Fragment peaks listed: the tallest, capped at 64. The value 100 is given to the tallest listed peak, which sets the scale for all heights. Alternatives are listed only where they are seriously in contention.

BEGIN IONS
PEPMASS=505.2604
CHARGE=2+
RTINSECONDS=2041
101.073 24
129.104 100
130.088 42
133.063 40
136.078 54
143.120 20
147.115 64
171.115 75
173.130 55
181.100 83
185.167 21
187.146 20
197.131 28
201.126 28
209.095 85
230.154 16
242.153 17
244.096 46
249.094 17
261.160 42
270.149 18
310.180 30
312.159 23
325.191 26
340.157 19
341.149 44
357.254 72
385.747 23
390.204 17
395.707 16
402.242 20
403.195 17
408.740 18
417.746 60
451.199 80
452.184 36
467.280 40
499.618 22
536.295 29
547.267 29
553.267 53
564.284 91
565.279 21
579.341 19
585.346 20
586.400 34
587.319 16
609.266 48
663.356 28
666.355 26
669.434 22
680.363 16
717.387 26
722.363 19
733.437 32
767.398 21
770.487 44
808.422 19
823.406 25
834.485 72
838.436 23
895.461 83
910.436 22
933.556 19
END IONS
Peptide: VSTLSEMSR (prob. 90%)
Theoretical neutral mass: 1008.4910 Da; Share of listed intensity explained: 6%; Backbone bonds with an ion: 4 of 8
Peaks accounted for:
* 270.149 = b3-H2O
* 403.195 = y7-H2O++
* 609.266 = y5
* 722.363 = y6
* 823.406 = y7
* 910.436 = y8

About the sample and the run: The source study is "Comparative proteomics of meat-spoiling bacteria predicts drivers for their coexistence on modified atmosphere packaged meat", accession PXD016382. Peptides were generated by digestion with trypsin. The peptide ions were fragmented by HCD; the mass spectrometer was Q Exactive HF-X.